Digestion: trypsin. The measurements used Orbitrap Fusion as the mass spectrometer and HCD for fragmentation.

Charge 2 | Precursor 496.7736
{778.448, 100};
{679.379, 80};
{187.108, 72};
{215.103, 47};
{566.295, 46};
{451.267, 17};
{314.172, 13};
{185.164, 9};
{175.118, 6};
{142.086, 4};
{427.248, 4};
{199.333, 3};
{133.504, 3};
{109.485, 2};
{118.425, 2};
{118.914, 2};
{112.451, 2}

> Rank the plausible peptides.
* DVVLDYLR (prob. 0.99)

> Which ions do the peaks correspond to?
778.448: y6; 679.379: y5; 187.108: a2; 215.103: b2; 566.295: y4; 451.267: y3; 314.172: b3; 175.118: y1

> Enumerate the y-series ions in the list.
y1, y3, y4, y5 and y6.

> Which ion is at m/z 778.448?
m/z 778.448 corresponds to y6, i.e. the last 6 residues (VLDYLR), charge 1+.

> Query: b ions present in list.
b2 and b3.

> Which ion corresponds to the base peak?
At m/z 778.448: y6, corresponding to the last 6 residues (VLDYLR), charge 1+.